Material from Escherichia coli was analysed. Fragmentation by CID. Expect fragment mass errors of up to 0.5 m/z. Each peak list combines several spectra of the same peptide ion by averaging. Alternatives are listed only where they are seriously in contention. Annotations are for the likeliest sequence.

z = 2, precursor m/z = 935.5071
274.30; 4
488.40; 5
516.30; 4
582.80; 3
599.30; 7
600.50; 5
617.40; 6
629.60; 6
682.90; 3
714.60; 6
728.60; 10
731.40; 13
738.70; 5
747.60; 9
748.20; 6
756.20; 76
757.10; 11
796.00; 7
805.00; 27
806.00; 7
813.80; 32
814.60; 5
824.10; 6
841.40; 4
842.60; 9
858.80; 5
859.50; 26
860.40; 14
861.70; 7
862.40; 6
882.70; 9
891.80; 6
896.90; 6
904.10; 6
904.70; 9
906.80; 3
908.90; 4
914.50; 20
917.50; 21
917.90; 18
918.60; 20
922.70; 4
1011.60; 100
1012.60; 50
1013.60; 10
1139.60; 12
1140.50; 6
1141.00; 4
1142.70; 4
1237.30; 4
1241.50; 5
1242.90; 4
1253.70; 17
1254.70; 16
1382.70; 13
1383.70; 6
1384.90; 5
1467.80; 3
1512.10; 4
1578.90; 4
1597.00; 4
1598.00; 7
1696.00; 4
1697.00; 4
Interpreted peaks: 274.30 (y2 +VR) | 516.30 (y4 +LE) | 629.60 (y5 +I) | 728.60 (y6 +V) | 914.50 (y8 +GE) | 1011.60 (y9 +P) | 1139.60 (y10 +K) | 1253.70 (y11 +N) | 1382.70 (y12 +E) | 756.20 (y13 2+ +K) | 813.80 (y14 2+ +D) | 488.40 (b4) | 617.40 (b5 +E) | 731.40 (b6 +N) | 859.50 (b7 +K) | 1142.70 (b10 +PGE) | 1241.50 (b11 +V) | 1467.80 (b13 +IL) | 1597.00 (b14 +E) | 1696.00 (b15 +V) | 599.30 (b5-H2O) | 841.40 (b7-H2O) | 842.60 (b7-NH3) | 1578.90 (b14-H2O) | 860.40 (b7 iso1) | 1012.60 (y9 iso1) | 1140.50 (y10 iso1) | 1254.70 (y11 iso1) | 1383.70 (y12 iso1) | 1697.00 (b15 iso1)
Suggested sequence: FPDKENKPGEVILEVR 99%
Chemical formula: C84H136N22O26
Cleavages seen: 13 of 15
Order not shown by the fragments: F1-P2, G9-E10